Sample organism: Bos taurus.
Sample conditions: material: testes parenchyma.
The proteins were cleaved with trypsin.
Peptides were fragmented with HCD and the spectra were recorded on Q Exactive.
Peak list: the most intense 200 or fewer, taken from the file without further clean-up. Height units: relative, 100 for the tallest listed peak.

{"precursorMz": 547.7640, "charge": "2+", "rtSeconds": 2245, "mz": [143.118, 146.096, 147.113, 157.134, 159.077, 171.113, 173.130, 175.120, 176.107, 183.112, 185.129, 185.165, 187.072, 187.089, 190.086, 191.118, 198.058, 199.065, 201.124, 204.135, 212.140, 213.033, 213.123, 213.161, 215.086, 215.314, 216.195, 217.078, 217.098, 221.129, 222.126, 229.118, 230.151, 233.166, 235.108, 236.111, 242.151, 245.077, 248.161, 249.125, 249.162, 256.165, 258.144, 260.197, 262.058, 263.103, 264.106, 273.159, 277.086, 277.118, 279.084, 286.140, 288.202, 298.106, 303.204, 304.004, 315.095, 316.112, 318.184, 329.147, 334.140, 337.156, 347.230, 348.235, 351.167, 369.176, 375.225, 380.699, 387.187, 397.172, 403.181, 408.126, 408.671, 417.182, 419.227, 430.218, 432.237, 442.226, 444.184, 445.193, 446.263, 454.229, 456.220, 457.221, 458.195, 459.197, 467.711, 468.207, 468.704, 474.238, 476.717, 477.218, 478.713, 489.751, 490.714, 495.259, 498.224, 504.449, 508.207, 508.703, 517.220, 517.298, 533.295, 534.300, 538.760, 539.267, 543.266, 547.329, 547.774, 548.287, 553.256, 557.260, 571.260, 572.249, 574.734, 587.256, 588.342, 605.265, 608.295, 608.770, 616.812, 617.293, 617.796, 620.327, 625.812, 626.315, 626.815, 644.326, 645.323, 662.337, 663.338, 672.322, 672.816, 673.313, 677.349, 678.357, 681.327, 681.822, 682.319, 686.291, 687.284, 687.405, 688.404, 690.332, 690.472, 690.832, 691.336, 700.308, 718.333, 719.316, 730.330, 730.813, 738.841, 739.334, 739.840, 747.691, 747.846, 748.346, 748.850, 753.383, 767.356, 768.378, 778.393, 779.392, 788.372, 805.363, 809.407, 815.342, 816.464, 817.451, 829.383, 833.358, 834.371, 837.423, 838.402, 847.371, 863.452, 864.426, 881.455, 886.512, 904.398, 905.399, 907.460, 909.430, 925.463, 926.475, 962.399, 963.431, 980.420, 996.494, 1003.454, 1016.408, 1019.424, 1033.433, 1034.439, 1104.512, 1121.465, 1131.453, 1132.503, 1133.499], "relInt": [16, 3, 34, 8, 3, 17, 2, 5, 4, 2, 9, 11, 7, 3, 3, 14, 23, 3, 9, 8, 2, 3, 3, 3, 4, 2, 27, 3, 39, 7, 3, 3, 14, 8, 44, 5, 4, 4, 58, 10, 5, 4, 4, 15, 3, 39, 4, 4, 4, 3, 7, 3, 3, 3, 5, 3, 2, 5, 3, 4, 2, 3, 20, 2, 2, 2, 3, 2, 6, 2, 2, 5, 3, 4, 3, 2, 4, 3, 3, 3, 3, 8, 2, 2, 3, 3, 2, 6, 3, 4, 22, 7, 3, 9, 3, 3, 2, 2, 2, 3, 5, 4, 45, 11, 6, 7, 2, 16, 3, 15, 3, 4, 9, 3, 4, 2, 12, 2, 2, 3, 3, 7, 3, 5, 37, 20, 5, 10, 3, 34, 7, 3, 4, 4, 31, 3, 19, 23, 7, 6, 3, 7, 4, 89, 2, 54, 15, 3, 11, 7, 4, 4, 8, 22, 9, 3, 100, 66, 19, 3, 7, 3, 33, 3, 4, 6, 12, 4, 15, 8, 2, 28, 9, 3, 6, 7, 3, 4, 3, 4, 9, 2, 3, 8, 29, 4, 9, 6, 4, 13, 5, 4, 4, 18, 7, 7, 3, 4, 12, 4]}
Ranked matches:
* M(ox)MEVAAADIK: low
* MM(ox)EVAAADIK: very low
The site of the modification is ambiguous.
Taxon: Bos taurus
Annotation for the leading candidate:
147.113,y1
215.086,b2-CH4SO
260.197,y2
279.084,b2
375.225,y3
408.126,b3
446.263,y4
517.298,y5
538.760,precursor-H2O++
539.267,precursor-H2O++ 13C
588.342,y6
687.405,y7
688.404,y7 13C